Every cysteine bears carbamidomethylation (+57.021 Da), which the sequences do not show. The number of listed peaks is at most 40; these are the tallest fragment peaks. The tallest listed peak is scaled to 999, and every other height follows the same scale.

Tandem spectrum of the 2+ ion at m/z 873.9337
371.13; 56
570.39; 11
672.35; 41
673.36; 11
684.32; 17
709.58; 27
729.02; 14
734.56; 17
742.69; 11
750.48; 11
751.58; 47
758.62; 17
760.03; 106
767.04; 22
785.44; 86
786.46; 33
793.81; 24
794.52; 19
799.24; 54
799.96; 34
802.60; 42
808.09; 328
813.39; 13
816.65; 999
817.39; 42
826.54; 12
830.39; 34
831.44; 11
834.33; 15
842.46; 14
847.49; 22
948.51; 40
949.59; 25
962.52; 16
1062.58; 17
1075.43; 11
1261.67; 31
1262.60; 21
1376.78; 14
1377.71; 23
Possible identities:
1. RVDPGFIYNNNNNLP (0.99)
Formula: C77H115N23O24; Calculated mass: 1745.8485 Da; Precursor error: +2.5 ppm; Explained intensity: 63%; Backbone bonds with an ion: 7 of 14; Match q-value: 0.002; Measured neutral mass: 1745.853 Da; Cleavage: one end was not made by the enzyme
Peak assignments: 371.13 [b3]; 672.35 [b6]; 673.36 [b6 13C]; 760.03 [b13++]; 785.44 [b7]; 786.46 [b7 13C]; 799.24 [y7]; 816.65 [b14++]; 948.51 [b8]; 949.59 [b8 13C]; 1062.58 [b9]; 1261.67 [y11-H2O]

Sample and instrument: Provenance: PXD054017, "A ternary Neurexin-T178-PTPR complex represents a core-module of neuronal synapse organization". The study covers Mus musculus and Rattus norvegicus. Multi-epitope affinity purifications with many antibodies against synaptic proteins, using solubilized mouse brain membranes, were analysed by label-free MS to map trans-synaptic protein networks; IgG and target-knockout APs serve as negative controls. Knockdown of the tetraspanin T178B in cultured neurons tested its role in the Neurexin-T178-PTPR core module. Sample conditions: material: brain membrane fraction; treatment: affinity purification with anti-NRX1-3; method: Orbitrap Elite, CID top10. The protease used was trypsin. For these spectra the fragmentation method was CID. The fragment scans are low resolution (about ±0.5 m/z).